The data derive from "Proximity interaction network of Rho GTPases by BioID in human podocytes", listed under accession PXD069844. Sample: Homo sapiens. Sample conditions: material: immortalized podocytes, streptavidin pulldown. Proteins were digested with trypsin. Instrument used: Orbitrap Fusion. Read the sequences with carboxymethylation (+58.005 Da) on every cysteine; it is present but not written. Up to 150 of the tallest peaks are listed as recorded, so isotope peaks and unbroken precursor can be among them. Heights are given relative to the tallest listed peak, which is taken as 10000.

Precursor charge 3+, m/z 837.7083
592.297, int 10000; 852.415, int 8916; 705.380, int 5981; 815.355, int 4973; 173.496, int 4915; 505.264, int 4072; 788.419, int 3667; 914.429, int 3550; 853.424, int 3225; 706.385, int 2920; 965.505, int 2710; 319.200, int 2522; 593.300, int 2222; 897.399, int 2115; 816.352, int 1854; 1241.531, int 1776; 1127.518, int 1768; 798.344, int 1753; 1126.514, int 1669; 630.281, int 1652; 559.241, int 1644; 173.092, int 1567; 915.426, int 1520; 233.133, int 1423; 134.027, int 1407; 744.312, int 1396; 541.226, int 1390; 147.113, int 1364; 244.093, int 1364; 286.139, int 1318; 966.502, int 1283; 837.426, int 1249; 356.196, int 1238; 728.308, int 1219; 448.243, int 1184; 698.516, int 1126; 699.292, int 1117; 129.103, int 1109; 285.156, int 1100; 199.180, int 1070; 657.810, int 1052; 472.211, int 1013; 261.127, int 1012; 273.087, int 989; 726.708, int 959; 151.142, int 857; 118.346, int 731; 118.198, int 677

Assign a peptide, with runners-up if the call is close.
AEGSDVANAVLDGADCIM(ox)LSGETAK, 99%

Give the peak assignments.
- y_1-18, 129.103
- y_1, 147.113
- a_2, 173.092
- IM(ox)-28 internal, 233.133
- DGA internal, 244.093
- IM(ox) internal, 261.127
- VAN internal, 285.156
- DVA internal, 286.139
- y_3, 319.200
- VANA internal, 356.196
- y_4, 448.243
- y_5, 505.264
- b_6-18, 541.226
- b_6, 559.241
- y_6, 592.297
- y_6 iso1, 593.300
- b_7, 630.281
- y_7, 705.380
- y_7 iso1, 706.385
- b_8, 744.312
- y_8-64, 788.419
- b_9-17, 798.344
- b_9, 815.355
- b_9 iso1, 816.352
- y_8, 852.415
- y_8 iso1, 853.424
- b_10-17, 897.399
- b_10, 914.429
- b_10 iso1, 915.426
- y_9, 965.505
- y_9 iso1, 966.502
- y_10, 1126.514
- y_22^2+, 1127.518
- y_11, 1241.531

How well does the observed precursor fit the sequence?
Calc. m/z 837.7124, error -4.8 ppm.

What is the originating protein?
Pyruvate kinase PKM (PKM, P14618), residues 343 to 367.